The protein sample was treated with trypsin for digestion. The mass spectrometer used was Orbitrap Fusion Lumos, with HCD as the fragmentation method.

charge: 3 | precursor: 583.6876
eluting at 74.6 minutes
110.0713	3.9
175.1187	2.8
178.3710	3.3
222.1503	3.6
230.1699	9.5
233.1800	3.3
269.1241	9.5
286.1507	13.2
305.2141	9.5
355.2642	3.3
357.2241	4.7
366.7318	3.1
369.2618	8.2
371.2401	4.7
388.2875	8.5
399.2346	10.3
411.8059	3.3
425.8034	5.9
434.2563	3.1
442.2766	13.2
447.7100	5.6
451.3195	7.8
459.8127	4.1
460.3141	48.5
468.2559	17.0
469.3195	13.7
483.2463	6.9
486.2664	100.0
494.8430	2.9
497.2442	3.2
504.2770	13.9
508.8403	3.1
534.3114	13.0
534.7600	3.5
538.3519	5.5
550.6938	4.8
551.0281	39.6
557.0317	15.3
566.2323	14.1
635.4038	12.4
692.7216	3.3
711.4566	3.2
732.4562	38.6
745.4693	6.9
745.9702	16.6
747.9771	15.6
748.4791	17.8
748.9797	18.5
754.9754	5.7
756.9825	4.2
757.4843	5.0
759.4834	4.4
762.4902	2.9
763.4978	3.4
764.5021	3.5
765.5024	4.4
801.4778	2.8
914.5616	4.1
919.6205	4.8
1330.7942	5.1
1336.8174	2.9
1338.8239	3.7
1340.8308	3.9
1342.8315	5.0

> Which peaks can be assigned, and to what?
451.32 y1, 538.35 y2, 635.40 y3, 732.46 y4, 366.73 y4²⁺, 369.26 b1²⁺, 425.80 b2²⁺, 801.48 y5-H3PO4, 914.56 y6-H3PO4, 919.62 b3-H3PO4, 460.31 b3-H3PO4²⁺, 508.84 b4-H3PO4²⁺, 551.03 precursor-H3PO4³⁺, 305.21 tag ion

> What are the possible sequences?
{"[TMTpro]-K[TMTpro]LS[Phospho]PPSK[TMTpro]": "99%"}